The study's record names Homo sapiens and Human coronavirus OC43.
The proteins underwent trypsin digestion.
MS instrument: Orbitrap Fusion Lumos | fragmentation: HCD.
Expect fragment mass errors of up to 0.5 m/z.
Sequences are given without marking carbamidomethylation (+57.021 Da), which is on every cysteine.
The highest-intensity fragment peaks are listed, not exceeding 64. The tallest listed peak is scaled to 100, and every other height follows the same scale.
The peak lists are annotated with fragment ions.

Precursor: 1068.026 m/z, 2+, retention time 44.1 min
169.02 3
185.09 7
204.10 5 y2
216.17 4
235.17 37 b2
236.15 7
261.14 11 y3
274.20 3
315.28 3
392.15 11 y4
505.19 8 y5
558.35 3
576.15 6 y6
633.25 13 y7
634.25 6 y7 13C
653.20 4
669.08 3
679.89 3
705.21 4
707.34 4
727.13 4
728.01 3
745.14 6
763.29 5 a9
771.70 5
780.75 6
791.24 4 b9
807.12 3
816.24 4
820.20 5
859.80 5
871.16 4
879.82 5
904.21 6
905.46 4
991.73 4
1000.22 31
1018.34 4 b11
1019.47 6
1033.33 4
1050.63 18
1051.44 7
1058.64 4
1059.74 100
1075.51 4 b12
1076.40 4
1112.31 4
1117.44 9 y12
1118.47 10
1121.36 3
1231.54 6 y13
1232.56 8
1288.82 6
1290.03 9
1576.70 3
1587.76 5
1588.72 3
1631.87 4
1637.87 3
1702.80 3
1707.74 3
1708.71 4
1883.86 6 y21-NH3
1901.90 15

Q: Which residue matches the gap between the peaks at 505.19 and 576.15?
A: Measured gap 70.96 versus residue mass 71.04: a match to alanine (A).

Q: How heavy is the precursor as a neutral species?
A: Neutral mass = 2 × (m/z − 1.00728) = 2134.037 Da.

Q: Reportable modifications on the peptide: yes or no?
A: No reportable modification.

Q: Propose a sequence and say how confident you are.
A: HPSLNGGGALNGPGSWGALMGGK
Confidence in the match: very strong, 99%

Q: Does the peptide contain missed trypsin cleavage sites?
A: None.

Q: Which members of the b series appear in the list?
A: b2, b9, b11 and b12.

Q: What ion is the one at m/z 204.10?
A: The ion y2 accounts for m/z 204.10: the last 2 residues (GK), charge 1+.